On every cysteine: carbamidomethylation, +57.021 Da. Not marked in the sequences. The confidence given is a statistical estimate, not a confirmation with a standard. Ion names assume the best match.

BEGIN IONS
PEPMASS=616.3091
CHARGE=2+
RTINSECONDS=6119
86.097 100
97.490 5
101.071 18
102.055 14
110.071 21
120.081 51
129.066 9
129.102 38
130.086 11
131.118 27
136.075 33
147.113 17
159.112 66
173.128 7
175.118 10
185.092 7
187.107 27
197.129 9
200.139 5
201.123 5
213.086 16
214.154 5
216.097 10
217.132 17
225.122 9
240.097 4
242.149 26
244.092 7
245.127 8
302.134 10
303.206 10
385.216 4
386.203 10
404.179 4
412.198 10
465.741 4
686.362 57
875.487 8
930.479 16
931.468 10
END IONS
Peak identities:
101.071 imm(Q)
120.081 imm(F)
129.102 y1-18
130.086 y1-17
147.113 y1
159.112 a2
187.107 b2
302.134 b3
385.216 y3-18
386.203 y3-17
412.198 int(PWQ)
465.741 y7^2
686.362 y5
930.479 y7
Candidate peptides:
1. SVDPFPWQQK (confidence 90%)
Modified residues: none
Elemental formula: C58H82N14O16
Theoretical neutral mass: 1230.6033 Da
Error: +0.3 ppm
Matched intensity: 47%
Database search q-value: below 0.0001
Protein's organism: Mus musculus
Neutral mass: 1230.604 Da

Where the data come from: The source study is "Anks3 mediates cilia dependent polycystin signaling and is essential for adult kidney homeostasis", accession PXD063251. This sample is of Mus musculus origin. The enzyme used for digestion was trypsin. The instrument used was Q Exactive Plus.